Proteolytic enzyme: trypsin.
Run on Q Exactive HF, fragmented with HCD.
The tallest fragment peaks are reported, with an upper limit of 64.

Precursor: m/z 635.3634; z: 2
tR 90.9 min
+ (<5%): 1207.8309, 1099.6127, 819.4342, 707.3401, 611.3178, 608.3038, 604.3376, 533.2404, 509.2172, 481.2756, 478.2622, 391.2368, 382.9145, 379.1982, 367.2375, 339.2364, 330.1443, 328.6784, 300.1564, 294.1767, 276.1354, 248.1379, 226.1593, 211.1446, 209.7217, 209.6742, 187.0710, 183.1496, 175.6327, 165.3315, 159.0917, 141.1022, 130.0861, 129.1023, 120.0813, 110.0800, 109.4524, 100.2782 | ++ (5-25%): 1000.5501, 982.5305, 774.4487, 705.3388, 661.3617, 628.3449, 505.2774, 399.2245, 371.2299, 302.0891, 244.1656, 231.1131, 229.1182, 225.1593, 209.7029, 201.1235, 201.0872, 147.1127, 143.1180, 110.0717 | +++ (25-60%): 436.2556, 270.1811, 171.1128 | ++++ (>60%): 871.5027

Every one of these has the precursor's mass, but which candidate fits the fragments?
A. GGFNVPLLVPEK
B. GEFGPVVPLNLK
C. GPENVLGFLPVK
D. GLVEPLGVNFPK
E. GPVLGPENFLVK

D
b and y ions that find a matching peak: 1 for A, 2 for B, 1 for C, 13 for D and 2 for E.

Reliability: secure, 99%
Annotated peaks: imm. F = 120.0813, y1-H2O = 129.1023, y1-NH3 = 130.0861, a2 = 143.1180, y1 = 147.1127, b2 = 171.1128, internal PL-CO = 183.1496, internal VE-CO = 201.1235, internal PL = 211.1446, internal VE = 229.1182, y2 = 244.1656, b3 = 270.1811, a4 = 371.2299, y3 = 391.2368, b4 = 399.2245, y8^2+ = 436.2556, b5-H2O = 478.2622, internal PLGVN = 481.2756, y4 = 505.2774, internal PLGVNF = 628.3449, y6 = 661.3617, y7 = 774.4487, y8 = 871.5027, y9-H2O = 982.5305, y9 = 1000.5501, y10 = 1099.6127